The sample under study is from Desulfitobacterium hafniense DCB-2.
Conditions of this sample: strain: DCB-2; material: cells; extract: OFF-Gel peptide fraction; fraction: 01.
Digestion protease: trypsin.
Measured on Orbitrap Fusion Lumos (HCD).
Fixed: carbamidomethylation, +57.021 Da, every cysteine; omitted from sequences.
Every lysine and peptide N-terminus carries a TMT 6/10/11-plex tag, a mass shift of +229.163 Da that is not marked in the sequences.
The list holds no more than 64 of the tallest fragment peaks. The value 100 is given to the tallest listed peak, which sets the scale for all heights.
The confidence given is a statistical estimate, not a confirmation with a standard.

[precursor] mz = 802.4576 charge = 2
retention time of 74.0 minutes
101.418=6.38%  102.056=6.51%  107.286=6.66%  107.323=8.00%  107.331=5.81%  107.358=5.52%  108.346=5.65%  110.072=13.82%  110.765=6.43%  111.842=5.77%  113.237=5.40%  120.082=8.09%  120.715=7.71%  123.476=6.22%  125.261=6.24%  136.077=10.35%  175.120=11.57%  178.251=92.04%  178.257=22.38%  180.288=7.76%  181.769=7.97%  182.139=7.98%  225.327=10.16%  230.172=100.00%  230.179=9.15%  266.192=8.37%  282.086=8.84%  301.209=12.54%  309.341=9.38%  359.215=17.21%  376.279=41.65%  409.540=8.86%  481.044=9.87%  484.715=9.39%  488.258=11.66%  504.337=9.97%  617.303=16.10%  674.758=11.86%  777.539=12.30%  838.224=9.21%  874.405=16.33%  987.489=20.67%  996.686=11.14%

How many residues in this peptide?
Its length is 9 residues.

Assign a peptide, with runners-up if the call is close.
EEEQELIQK
Estimated probability: 99%

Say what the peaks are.
imm(E) (102.056); intact tag (230.172); b1 (359.215); y1 (376.279); b2 (488.258); y2 (504.337); b3 (617.303); b5 (874.405); b6 (987.489)